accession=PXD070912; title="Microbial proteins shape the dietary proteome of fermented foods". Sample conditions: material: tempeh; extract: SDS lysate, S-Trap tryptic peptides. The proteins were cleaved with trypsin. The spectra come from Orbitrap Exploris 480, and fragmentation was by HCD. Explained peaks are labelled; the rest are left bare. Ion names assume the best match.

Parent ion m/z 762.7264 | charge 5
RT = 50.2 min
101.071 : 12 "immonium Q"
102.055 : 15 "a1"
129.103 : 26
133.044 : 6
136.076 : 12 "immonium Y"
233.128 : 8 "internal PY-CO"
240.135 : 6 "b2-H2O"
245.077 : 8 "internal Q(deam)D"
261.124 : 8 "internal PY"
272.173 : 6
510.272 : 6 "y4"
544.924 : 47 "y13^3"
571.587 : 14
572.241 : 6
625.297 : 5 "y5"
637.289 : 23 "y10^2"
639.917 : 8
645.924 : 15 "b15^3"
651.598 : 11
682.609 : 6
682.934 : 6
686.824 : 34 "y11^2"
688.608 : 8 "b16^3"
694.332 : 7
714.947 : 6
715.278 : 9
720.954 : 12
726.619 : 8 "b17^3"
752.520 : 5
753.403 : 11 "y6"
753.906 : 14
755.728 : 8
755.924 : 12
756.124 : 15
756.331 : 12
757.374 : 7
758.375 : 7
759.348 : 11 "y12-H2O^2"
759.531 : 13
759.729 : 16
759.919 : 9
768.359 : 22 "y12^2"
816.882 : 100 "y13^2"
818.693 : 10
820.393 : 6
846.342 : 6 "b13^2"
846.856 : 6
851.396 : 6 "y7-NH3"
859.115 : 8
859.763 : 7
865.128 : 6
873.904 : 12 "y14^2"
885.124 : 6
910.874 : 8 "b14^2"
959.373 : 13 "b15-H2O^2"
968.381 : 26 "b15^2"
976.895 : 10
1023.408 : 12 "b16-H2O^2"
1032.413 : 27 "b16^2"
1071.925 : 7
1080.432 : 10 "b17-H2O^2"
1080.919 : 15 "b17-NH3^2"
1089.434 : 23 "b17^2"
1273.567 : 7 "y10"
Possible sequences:
1. EKEEEHQEQHEEEQ(deam)DQNPYVFEEDKDFSTR (0.45)
2. EKEEEHQEQ(deam)HEEEQDQNPYVFEEDKDFSTR (0.15)
3. EKEEEHQ(deam)EQHEEEQDQNPYVFEEDKDFSTR (0.15)
4. EKEEEHQEQHEEEQDQ(deam)NPYVFEEDKDFSTR (0.05)